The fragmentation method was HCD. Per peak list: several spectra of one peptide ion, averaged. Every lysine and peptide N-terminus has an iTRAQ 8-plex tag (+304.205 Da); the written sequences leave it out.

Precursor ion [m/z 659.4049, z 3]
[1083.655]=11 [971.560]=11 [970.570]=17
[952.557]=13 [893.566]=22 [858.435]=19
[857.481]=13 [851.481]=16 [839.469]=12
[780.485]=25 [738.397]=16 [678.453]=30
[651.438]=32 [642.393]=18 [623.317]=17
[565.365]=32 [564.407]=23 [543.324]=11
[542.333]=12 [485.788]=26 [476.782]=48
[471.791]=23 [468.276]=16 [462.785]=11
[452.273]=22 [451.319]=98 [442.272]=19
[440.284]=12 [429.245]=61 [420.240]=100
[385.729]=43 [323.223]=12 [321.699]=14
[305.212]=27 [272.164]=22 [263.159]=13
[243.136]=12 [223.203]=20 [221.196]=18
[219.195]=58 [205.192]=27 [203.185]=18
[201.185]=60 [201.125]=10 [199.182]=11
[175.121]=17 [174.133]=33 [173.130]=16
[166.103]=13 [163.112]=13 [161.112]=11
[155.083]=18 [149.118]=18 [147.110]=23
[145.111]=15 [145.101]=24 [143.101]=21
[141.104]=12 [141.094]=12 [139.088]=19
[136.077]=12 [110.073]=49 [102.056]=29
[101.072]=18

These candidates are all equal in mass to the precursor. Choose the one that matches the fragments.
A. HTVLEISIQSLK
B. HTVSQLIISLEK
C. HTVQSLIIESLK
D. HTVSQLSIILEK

Option C: HTVQSLIIESLK.

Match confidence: 99%
Explained peaks:
m/z 420.240: b5-H2O++
m/z 451.319: y1
m/z 429.245: b5++
m/z 110.073: imm H
m/z 476.782: b6-H2O++
m/z 385.729: b4++
m/z 651.438: y3
m/z 102.056: imm E
m/z 305.212: cleaved tag
m/z 485.788: b6++
m/z 780.485: y4
m/z 564.407: y2
m/z 893.566: y5
m/z 272.164: b2++
m/z 442.272: b1
m/z 101.072: imm Q
m/z 642.393: b3
m/z 970.570: b6
m/z 173.130: internal-TV-CO
m/z 321.699: b3++
m/z 263.159: b2-H2O++
m/z 857.481: b5
m/z 952.557: b6-H2O
m/z 243.136: internal-IE
m/z 839.469: b5-H2O
m/z 542.333: b7++
m/z 1083.655: b7
m/z 543.324: b2
m/z 971.560: b6 M+1
m/z 201.125: internal-TV